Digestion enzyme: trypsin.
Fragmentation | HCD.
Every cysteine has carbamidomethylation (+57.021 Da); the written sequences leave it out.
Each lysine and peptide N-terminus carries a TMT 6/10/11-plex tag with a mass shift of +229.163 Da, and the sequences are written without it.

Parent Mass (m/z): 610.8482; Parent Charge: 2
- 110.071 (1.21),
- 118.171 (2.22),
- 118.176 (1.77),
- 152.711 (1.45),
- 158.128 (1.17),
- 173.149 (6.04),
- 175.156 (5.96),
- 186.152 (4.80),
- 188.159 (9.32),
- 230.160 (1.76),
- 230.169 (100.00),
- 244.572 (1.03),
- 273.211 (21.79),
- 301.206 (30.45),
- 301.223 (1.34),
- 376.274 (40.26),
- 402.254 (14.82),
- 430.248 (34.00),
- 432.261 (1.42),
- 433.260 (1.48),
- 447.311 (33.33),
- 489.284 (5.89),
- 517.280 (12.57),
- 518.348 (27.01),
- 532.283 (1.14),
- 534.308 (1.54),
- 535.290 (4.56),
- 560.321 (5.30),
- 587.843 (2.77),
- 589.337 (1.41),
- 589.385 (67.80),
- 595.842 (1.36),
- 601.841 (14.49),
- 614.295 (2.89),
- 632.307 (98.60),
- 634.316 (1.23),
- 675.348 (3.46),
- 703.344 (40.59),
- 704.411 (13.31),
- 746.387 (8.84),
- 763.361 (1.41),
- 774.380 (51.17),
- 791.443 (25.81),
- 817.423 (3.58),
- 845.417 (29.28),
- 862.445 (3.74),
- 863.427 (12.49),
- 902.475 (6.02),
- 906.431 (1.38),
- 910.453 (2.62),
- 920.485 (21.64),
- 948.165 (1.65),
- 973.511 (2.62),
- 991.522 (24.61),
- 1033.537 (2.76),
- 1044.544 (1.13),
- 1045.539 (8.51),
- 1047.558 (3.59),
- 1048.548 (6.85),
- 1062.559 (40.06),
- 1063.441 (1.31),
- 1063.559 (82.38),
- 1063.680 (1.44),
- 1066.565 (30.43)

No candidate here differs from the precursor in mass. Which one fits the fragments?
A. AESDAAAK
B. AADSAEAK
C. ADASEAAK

Best fit: A

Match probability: 99%
Fragment annotation: whole tag 230.169, a1 273.211, b1 301.206, y1 376.274, a2 402.254, b2 430.248, y2 447.311, a3 489.284, b3 517.280, y3 518.348, y4 589.385, precursor-H2O 2+ 601.841, b4-H2O 614.295, b4 632.307, a5 675.348, b5 703.344, y5 704.411, a6 746.387, b6 774.380, y6 791.443, a7 817.423, b7 845.417, y7-H2O 902.475, y7 920.485